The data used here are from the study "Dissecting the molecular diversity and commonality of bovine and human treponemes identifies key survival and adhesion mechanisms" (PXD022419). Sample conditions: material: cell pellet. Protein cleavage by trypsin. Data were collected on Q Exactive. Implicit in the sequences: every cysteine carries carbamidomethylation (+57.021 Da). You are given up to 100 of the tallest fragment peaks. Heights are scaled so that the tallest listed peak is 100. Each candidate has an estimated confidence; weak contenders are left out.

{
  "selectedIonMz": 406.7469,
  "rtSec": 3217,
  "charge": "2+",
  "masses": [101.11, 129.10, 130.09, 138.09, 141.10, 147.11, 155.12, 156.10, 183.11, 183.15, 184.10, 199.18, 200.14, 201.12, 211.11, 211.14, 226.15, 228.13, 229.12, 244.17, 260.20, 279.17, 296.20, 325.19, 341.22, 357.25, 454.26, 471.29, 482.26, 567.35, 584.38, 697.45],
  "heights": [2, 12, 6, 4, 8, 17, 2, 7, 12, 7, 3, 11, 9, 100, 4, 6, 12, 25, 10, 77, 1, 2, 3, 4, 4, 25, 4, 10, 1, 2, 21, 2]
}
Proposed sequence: DLINLPK (98%)
Chemical formula: C37H65N9O11; Calculated mass: 811.4804 Da; Precursor mass error: -1.4 ppm; Share of listed intensity explained: 87%; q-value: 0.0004; Residues the ladder does not order: none
Peak annotations: 101.11 = immonium K, 129.10 = y1-18, 130.09 = y1-17, 147.11 = y1, 183.15 = internal LP-28, 200.14 = internal IN-28, 201.12 = a2, 211.11 = b2-18, 211.14 = internal LP, 226.15 = y2-18, 228.13 = internal IN, 229.12 = b2, 244.17 = y2, 325.19 = internal NLP, 341.22 = internal LIN, 357.25 = y3, 454.26 = y4-17, 471.29 = y4, 567.35 = y5-17, 584.38 = y5, 697.45 = y6